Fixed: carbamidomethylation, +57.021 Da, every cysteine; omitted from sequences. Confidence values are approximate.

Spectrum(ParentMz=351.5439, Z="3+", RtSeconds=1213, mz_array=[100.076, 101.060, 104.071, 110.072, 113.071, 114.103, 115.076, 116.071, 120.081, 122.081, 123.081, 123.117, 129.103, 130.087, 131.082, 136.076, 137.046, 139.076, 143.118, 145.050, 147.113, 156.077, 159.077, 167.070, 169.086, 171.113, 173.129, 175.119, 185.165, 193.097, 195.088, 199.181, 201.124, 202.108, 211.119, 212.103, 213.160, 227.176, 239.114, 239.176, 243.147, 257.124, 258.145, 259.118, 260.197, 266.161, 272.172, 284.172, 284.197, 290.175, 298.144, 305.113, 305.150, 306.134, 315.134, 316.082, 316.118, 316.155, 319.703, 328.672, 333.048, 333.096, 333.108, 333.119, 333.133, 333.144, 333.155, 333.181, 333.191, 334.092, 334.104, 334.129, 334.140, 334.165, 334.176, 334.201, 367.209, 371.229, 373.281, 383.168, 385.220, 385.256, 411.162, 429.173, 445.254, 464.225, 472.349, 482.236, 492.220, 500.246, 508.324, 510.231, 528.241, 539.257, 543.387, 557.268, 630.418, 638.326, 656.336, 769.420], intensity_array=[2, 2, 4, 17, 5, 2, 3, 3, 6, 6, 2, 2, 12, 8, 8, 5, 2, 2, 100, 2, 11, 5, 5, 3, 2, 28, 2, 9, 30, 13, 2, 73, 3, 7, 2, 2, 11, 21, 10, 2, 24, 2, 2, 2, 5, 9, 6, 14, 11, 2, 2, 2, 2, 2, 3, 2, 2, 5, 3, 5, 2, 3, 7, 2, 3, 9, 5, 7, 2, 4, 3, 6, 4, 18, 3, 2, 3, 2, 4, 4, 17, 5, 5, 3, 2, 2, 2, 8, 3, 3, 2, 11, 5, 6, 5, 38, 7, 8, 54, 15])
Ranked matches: {"AVIIVGDTHK": "near certain, 99%"}
Formula: C47H81N13O14; Intensity explained: 62%; Bond coverage: 8 of 9; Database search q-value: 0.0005; From protein: nitroreductase FRM2 (FRM2, P37261); Position in protein: 55-64; Organism: Saccharomyces cerevisiae; Neutral mass: 1051.610 Da
Labelled peaks:
a2 143.118
int. II-CO 199.181
y6 656.336
y5 557.268
int. VI-CO 185.165
b2 171.113
int. II 227.176
y3 385.220
imm(H) 110.072
y7 769.420
y2 284.172
y1-H2O 129.103
b3 284.197
int. VI 213.160
y1 147.113
int. TH 239.114
y2-H2O 266.161
y1-NH3 130.087
y6-H2O 638.326
y4-H2O 482.236
y5-H2O 539.257
int. GDTH 411.162
y6²⁺ 328.672
y4 500.246
y3-H2O 367.209
int. TH-CO 211.119

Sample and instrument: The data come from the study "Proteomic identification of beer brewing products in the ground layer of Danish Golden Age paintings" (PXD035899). Recorded for this sample: material: painting ground layer (canvas). Proteins were digested with trypsin. The instrument in this experiment was Q Exactive HF; ions were fragmented by HCD.